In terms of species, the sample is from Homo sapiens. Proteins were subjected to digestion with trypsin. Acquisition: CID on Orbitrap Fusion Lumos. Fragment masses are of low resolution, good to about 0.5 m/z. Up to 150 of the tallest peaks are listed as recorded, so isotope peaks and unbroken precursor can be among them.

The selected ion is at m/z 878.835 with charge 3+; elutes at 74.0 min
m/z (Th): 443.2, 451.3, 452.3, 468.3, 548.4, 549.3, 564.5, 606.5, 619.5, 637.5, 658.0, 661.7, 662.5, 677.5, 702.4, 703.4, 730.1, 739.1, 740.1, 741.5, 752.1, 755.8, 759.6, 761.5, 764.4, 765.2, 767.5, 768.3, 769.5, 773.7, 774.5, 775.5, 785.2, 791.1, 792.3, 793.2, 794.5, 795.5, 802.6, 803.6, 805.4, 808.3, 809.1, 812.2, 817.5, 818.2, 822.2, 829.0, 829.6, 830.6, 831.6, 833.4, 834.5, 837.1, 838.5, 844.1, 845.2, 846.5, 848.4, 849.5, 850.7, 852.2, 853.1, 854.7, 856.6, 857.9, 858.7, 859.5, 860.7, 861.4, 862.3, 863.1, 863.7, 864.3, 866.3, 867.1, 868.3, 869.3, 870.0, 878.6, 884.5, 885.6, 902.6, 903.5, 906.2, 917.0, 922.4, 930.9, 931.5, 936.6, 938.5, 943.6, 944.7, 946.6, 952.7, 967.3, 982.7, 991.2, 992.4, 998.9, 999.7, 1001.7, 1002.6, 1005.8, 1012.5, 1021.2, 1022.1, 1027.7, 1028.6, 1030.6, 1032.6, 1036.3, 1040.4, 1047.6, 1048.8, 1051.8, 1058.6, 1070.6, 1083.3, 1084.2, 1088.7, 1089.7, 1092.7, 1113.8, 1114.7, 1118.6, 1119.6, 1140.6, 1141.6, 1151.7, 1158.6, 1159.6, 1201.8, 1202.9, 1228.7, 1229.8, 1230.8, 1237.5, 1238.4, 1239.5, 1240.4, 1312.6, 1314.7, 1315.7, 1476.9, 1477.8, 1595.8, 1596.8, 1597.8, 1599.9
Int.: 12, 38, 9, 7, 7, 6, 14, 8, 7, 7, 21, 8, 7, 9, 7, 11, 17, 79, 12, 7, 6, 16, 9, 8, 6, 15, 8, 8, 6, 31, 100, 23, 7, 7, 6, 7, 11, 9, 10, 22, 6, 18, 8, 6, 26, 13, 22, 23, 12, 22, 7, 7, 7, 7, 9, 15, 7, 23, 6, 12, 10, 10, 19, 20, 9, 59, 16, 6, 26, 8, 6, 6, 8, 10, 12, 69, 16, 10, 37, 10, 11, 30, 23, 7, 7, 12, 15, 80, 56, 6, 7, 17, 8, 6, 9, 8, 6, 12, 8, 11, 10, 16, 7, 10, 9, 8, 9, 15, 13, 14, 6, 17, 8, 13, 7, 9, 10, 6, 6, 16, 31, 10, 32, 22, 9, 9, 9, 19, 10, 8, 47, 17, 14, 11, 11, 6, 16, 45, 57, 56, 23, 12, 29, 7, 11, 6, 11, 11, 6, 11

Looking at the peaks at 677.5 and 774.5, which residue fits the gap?
Difference 97.0, in line with proline (P) (residue mass 97.1).

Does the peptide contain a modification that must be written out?
Yes, it bears a TMTpro tag on the N-terminus and a TMTpro tag on K19.

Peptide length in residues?
It contains 19 residues.

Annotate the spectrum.
451.3 -> y1; 564.5 -> y2; 677.5 -> y3; 774.5 -> y4; 902.6 -> y5; 1001.7 -> y6; 1088.7 -> y7; 1476.9 -> y11; 739.1 -> y11 2+; 846.5 -> y13 2+; 938.5 -> y15 2+; 967.3 -> y16 2+; 468.3 -> b1; 702.4 -> b3; 943.6 -> b6; 1030.6 -> b7; 1158.6 -> b8; 1312.6 -> b10; 773.7 -> b12 2+; 817.5 -> b13 2+; 867.1 -> b14 2+; 930.9 -> b15 2+; 1036.3 -> b17 2+; 1092.7 -> b18 2+; 884.5 -> y5-H2O; 885.6 -> y5-NH3; 1070.6 -> y7-H2O; 1012.5 -> b7-H2O; 1140.6 -> b8-H2O; 619.5 -> b9-H2O 2+; 857.9 -> b14-H2O 2+; 452.3 -> y1 M+1; 775.5 -> y4 M+1; 903.5 -> y5 M+1; 944.7 -> b6 M+1; 1002.6 -> y6 M+1; 1089.7 -> y7 M+1; 1159.6 -> b8 M+1; 1477.8 -> y11 M+1

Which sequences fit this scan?
[TMTpro]-YSFGALSQPGPHSVQPLLK[TMTpro]
Confidence: high, 99%

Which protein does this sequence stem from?
Transcription initiation factor TFIID subunit 1-like (TAF1L, Q8IZX4), residues 642 to 660 (shared; other genes: 1).

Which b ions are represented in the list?
b1, b3, b6, b7, b8, b10, b12, b13, b14, b15, b17 and b18.

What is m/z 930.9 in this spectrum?
m/z: 930.9 | Ion: b15 2+ | Description: the first 15 residues (YSFGALSQPGPHSVQ), charge 2+

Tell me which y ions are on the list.
y1, y2, y3, y4, y5, y6, y7, y11, y13, y15 and y16.